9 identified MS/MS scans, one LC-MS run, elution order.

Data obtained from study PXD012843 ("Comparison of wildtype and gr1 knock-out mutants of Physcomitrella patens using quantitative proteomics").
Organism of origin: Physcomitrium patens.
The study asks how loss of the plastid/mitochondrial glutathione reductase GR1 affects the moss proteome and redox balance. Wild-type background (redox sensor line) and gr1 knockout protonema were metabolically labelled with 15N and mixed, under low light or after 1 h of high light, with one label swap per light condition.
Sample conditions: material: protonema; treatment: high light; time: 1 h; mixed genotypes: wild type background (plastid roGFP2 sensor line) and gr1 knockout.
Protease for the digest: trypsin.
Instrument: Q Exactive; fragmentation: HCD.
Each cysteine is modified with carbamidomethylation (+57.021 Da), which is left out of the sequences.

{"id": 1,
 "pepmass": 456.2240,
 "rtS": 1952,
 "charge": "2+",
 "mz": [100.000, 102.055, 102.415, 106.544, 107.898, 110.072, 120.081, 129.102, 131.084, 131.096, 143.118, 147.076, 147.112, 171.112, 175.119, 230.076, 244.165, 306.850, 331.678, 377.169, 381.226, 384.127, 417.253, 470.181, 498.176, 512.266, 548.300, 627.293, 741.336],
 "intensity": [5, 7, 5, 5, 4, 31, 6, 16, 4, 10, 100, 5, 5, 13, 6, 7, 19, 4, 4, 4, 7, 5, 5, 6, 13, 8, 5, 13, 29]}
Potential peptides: {"GINDMHPK": 0.99}
Precursor mass error: +0.4 ppm | Matched intensity: 74% | Bonds covered: 6 of 7 | Neutral mass: 910.433 Da | Order taken from the database: G1-I2
Peaks accounted for: 110.072 Imm-H, 129.102 y1-18, 143.118 a2, 147.112 y1, 171.112 b2, 230.076 internal ND, 244.165 y2, 381.226 y3, 498.176 internal NDMH, 512.266 y4, 627.293 y5, 741.336 y6

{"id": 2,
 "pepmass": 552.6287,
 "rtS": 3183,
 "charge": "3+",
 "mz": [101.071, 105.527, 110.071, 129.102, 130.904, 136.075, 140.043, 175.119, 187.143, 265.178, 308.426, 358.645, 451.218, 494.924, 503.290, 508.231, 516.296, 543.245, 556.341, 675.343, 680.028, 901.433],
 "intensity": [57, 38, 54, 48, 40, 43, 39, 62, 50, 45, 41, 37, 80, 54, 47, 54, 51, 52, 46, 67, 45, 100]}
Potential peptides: {"KVLSQAQPEGDGATVR": 0.90}
Precursor mass error: +0.3 ppm | Matched intensity: 40% | Bonds covered: 5 of 15 | Protein's organism: Physcomitrium patens | Neutral mass: 1654.864 Da | Order taken from the database: K1-Q5, A6-Q7, P8-E9, G10-D11, G12-V15
Peaks accounted for: 101.071 Imm-Q, 175.119 y1, 451.218 y9^2, 503.290 y5, 556.341 b5, 675.343 y7, 901.433 y9

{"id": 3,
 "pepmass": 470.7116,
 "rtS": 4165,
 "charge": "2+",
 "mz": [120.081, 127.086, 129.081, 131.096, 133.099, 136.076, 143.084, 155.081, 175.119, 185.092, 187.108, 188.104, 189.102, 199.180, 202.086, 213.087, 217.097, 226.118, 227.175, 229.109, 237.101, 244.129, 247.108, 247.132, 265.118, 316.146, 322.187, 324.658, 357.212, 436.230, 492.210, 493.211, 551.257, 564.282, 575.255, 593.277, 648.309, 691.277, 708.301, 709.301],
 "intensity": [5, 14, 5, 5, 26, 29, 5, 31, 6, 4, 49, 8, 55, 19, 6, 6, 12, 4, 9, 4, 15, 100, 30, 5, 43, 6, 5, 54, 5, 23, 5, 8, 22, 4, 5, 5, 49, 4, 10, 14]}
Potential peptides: {"EYPDNFR": 0.99}
Precursor mass error: +0.0 ppm | Matched intensity: 34% | Bonds covered: 5 of 6 | Protein's organism: Physcomitrium patens | Neutral mass: 939.409 Da | Order taken from the database: E1-Y2
Peaks accounted for: 120.081 Imm-F, 136.076 Imm-Y, 175.119 y1, 265.118 a2, 316.146 y5-17^2, 322.187 y2, 324.658 y5^2, 436.230 y3, 551.257 y4, 648.309 y5

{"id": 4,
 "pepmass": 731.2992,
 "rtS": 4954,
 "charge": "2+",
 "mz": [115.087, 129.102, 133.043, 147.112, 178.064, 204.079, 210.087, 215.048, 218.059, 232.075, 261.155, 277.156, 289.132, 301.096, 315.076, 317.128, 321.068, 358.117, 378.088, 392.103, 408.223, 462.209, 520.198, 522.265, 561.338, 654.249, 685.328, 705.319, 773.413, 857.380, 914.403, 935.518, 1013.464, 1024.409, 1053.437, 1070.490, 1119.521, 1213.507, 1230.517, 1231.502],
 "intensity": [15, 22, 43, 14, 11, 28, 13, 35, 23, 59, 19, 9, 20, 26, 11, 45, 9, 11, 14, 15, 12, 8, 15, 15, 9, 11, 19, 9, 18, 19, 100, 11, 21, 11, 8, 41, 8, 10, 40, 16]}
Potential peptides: {"ACCGVGGDYNFNK": 0.99}
Precursor mass error: +1.8 ppm | Matched intensity: 66% | Bonds covered: 10 of 12 | Neutral mass: 1460.584 Da | Order taken from the database: A1-C2, G7-D8
Peaks accounted for: 129.102 y1-18, 133.043 Imm-C(cam), 147.112 y1, 204.079 a2, 218.059 internal CG, 232.075 b2, 261.155 y2, 317.128 internal CGV, 321.068 internal CC, 378.088 internal CCG, 392.103 b3, 408.223 y3, 522.265 y4, 685.328 y5, 857.380 y7, 914.403 y8, 1013.464 y9, 1070.490 y10, 1230.517 y11

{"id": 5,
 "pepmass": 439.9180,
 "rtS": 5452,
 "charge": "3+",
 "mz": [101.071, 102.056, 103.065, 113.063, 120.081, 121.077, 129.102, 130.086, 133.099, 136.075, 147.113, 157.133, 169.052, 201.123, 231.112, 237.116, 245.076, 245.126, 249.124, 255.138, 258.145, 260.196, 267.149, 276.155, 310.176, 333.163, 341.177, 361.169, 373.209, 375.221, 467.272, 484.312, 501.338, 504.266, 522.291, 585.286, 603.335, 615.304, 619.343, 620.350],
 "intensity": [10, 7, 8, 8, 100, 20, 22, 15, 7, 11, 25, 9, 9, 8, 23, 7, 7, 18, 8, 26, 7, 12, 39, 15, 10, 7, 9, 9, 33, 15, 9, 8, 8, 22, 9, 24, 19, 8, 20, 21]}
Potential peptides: {"KLLEQSPFVEK": 0.99}
Precursor mass error: -1.4 ppm | Matched intensity: 41% | Bonds covered: 6 of 10 | Protein's organism: Physcomitrium patens | Neutral mass: 1316.732 Da | Order taken from the database: K1-E4, Q5-S6
Peaks accounted for: 101.071 Imm-Q, 102.056 Imm-E, 120.081 Imm-F, 129.102 y1-18, 130.086 y1-17, 147.113 y1, 258.145 y2-18, 276.155 y2, 310.176 y5^2, 375.221 y3, 484.312 b4, 522.291 y4, 619.343 y5

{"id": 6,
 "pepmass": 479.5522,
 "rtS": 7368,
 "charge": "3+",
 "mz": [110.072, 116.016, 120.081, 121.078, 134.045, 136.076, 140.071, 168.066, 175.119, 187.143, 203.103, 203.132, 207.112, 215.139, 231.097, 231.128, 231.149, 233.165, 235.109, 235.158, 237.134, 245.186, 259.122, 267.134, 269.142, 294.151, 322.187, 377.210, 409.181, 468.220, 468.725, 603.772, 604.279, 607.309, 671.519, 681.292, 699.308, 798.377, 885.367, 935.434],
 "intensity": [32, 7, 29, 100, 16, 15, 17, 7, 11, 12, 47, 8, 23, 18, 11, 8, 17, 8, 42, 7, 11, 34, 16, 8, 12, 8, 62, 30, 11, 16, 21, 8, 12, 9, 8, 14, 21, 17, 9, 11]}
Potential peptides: {"TEDGVHVFDDFR": 0.99}
Precursor mass error: -1.4 ppm | Matched intensity: 36% | Bonds covered: 6 of 11 | Protein's organism: Physcomitrium patens | Neutral mass: 1435.635 Da | Order taken from the database: T1-E2, D3-V5, F8-D10
Peaks accounted for: 110.072 Imm-H, 120.081 Imm-F, 175.119 y1, 203.103 a2, 231.097 b2, 322.187 y2, 409.181 internal DGVH, 468.220 y7^2, 681.292 y5-18, 699.308 y5, 798.377 y6, 935.434 y7

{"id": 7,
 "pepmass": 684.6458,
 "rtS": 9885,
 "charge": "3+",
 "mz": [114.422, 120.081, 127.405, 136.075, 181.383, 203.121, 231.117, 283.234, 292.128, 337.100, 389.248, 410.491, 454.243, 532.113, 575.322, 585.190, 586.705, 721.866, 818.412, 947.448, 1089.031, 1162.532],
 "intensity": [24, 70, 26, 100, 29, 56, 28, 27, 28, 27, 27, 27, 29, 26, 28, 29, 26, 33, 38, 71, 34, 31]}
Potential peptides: {"MVFDYYASGAEDQWTLR": 0.90}
Precursor mass error: +3.0 ppm | Matched intensity: 55% | Bonds covered: 6 of 16 | Protein's organism: Physcomitrium patens | Neutral mass: 2050.916 Da | Order taken from the database: M1-V2, F3-A7, S8-A10, D12-Q13, T15-R17
Peaks accounted for: 120.081 Imm-F, 136.075 Imm-Y, 203.121 a2, 231.117 b2, 389.248 y3, 575.322 y4, 818.412 y6, 947.448 y7, 1162.532 y10

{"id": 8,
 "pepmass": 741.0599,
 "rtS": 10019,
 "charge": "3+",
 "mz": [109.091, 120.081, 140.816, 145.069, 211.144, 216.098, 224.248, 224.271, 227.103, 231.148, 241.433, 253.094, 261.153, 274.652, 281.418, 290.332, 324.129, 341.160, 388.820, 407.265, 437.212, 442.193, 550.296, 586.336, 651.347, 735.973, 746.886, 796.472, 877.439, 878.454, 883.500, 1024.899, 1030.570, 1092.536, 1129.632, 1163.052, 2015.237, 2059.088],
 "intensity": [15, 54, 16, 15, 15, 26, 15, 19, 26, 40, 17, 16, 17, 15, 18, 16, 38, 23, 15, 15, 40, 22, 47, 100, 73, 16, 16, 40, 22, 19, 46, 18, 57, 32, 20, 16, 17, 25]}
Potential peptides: {"DHALITPESQVFSPLPGWVK": 0.99}
Precursor mass error: -0.0 ppm | Matched intensity: 66% | Bonds covered: 11 of 19 | Protein's organism: Physcomitrium patens | Neutral mass: 2220.158 Da | Order taken from the database: D1-H2, P7-E8, S9-Q10, P14-L15, P16-K20
Peaks accounted for: 120.081 Imm-F, 211.144 internal PL, 216.098 internal SQ, 227.103 internal PE, 253.094 b2, 324.129 b3, 341.160 internal PGW, 437.212 b4, 442.193 internal PESQ, 550.296 b5, 586.336 y5, 651.347 b6, 796.472 y7, 877.439 b8, 883.500 y8, 1030.570 y9, 1092.536 b10, 1129.632 y10

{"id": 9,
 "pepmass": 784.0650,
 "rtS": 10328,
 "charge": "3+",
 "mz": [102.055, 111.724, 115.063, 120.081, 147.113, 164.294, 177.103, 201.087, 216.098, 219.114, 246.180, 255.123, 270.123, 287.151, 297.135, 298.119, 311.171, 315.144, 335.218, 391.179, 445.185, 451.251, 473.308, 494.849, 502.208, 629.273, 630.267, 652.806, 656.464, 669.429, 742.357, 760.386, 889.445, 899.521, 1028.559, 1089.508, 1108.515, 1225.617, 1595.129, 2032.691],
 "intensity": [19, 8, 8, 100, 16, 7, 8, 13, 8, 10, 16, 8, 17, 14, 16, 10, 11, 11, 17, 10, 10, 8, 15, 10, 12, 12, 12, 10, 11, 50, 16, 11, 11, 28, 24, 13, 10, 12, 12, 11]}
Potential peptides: {"QWFGAGIFAENTETEPVNIVK": 0.90}
Precursor mass error: +3.9 ppm | Matched intensity: 78% | Bonds covered: 8 of 20 | Protein's organism: Physcomitrium patens | Neutral mass: 2349.173 Da | Order taken from the database: Q1-W2, F3-I7, F8-T12, T14-E15, P16-V17, N18-I19
Peaks accounted for: 102.055 Imm-E, 120.081 Imm-F, 147.113 y1, 201.087 internal AE, 216.098 internal NT, 219.114 internal FA, 246.180 y2, 287.151 a2, 297.135 b2-18, 298.119 b2-17, 311.171 internal PVN, 315.144 b2, 335.218 y6^2, 391.179 internal WFG, 445.185 b3-17, 473.308 y4, 502.208 b4-17, 629.273 b6-18, 630.267 b6-17, 669.429 y6, 742.357 b7-18, 760.386 b7, 889.445 b8-18, 899.521 y8, 1028.559 y9, 1089.508 b10-18